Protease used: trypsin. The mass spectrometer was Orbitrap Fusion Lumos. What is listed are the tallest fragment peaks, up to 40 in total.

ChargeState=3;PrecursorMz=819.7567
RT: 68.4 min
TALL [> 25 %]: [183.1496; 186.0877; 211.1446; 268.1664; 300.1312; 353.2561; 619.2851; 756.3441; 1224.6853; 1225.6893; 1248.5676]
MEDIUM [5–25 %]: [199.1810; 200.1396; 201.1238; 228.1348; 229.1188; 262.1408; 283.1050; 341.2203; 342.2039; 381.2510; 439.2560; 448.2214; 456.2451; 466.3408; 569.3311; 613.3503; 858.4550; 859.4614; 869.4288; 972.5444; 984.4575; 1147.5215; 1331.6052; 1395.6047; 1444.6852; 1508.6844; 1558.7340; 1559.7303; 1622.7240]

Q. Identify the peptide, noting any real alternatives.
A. {"LGPLLDILNLM(ox)TYDLHGNWDK": "98%"}

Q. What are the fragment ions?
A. {"262.1408": "y(2)", "268.1664": "b(3)", "341.2203": "internal ILN", "342.2039": "internal LLD", "353.2561": "a(4)", "381.2510": "b(4)", "439.2560": "internal PLLD", "448.2214": "y(3)", "456.2451": "internal DILN", "619.2851": "y(5)", "756.3441": "y(6)", "869.4288": "y(7)", "984.4575": "y(8)", "1147.5215": "y(9)", "1248.5676": "y(10)", "1331.6052": "y(11)-CH4SO", "1395.6047": "y(11)", "1444.6852": "y(12)-CH4SO", "1508.6844": "y(12)", "1558.7340": "y(13)-CH4SO", "1559.7303": "y(13)-CH4SO M+1", "1622.7240": "y(13)"}